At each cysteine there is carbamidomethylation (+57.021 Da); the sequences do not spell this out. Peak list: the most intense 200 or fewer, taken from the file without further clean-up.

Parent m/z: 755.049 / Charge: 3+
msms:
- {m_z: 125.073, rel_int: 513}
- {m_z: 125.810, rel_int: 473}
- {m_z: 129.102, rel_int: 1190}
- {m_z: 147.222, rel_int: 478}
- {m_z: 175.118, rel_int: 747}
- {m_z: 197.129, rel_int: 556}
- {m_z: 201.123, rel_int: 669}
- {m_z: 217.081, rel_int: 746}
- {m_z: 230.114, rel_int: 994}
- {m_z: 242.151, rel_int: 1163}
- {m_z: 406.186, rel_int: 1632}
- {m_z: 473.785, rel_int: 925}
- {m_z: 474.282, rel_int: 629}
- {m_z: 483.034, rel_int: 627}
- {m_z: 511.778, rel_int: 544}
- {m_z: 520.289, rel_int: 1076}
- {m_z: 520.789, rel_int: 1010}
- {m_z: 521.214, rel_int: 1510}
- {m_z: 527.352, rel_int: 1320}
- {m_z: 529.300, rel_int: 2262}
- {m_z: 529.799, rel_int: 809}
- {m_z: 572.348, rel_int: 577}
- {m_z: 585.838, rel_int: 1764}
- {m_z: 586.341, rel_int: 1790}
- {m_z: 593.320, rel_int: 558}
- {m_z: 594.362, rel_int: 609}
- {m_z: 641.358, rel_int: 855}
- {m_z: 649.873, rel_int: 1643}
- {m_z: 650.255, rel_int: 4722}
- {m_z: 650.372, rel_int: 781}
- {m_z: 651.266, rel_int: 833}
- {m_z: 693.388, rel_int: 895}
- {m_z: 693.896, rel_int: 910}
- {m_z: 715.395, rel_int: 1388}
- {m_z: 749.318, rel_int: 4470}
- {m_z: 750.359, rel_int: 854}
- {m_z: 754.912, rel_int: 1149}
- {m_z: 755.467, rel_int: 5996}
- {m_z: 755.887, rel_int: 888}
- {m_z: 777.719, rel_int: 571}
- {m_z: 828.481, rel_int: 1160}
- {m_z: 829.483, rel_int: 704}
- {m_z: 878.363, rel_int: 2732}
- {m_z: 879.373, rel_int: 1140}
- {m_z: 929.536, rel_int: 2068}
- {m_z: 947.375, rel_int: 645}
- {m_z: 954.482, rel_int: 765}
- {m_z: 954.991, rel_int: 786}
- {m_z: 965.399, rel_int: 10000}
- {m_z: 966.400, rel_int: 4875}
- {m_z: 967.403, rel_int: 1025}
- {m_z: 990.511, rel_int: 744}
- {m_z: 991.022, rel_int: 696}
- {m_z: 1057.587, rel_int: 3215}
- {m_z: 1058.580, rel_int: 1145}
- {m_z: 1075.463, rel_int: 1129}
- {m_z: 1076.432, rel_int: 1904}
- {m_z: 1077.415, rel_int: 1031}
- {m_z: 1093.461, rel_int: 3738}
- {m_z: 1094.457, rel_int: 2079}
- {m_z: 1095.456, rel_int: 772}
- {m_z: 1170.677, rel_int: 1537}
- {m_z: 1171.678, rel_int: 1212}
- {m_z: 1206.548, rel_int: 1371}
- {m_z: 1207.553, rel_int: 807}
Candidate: KKLETDLTQLQSEVEDACR, 0.99
Monoisotopic mass: 2262.1162 Da | Intensity explained: 76% | Bond coverage: 13 of 18 | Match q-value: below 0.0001 | From protein: Myosin-3 (Myh3, P13541) | Taxon: Mus musculus | Neutral mass: 2262.125 Da
Assigned peaks:
ion	m/z
b2²⁺	129.10
y1	175.12
internal TD	217.08
internal TQ	230.11
internal QL	242.15
y3	406.19
b9-H2O²⁺	520.29
b9-H2O²⁺ 13C	520.79
y4	521.21
b9²⁺	529.30
b9²⁺ 13C	529.80
b10²⁺	585.84
b10²⁺ 13C	586.34
b11-NH3²⁺	641.36
b11²⁺	649.87
y5	650.26
b11²⁺ 13C	650.37
b12²⁺	693.39
b12²⁺ 13C	693.90
b6	715.40
y6	749.32
b7	828.48
b7 13C	829.48
y7	878.36
y7 13C	879.37
b8	929.54
y8-H2O	947.38
y8	965.40
y8 13C	966.40
y8 13C2	967.40
b9	1057.59
y9-H2O	1075.46
y9-NH3	1076.43
y9	1093.46
y9 13C	1094.46
y9 13C2	1095.46
b10	1170.68
b10 13C	1171.68
y10	1206.55
y10 13C	1207.55

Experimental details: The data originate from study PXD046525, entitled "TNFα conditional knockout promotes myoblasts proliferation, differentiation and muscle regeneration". Species sampled: Mus musculus. Recorded for this sample: material: primary myoblasts; genotype: floxed control (Tnf flox); time: 2 days differentiation; extract: nuclear protein fraction. The peptides result from digestion with trypsin. Fragment spectra were generated by HCD and measured on Orbitrap Exploris 480.